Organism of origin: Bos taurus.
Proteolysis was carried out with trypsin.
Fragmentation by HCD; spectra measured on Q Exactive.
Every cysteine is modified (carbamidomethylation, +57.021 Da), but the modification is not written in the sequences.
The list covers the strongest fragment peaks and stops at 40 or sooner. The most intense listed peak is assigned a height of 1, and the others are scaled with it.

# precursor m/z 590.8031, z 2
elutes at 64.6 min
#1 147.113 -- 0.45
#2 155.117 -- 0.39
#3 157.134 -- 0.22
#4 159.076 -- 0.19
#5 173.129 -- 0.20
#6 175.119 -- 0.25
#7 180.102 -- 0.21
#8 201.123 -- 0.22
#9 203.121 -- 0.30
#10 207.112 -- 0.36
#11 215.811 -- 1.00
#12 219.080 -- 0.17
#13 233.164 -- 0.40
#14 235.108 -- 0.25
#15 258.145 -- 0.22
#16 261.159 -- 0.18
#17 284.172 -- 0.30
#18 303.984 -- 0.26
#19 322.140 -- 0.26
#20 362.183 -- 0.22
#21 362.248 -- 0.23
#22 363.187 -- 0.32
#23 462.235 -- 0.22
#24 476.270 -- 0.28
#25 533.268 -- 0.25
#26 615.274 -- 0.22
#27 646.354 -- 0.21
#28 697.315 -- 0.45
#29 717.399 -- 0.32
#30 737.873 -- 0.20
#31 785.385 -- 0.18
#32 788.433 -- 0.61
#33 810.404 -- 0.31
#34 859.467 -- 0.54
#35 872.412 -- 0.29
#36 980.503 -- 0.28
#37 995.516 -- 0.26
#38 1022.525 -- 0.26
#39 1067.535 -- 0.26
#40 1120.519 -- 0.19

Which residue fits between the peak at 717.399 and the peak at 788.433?
Taking the difference yields 71.034, in agreement with alanine (A), residue mass 71.037.

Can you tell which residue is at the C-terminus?
That is lysine (K).

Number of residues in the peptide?
The peptide is 11 residues long.

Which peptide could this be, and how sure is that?
1) SAYAAALAWEK, confident

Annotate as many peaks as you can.
147.11 [y1] | 159.08 [b2] | 258.15 [y2-H2O] | 322.14 [b3] | 462.24 [y3] | 533.27 [y4] | 646.35 [y5] | 717.40 [y6] | 788.43 [y7] | 859.47 [y8] | 1022.53 [y9]
Looks chimeric with: ISGLIYEETR/2 at m/z 590.81, with 175.12 [y1] | 201.12 [b2] | 697.32 [y5] | 810.40 [y6] | 980.50 [y8] | 1067.54 [y9]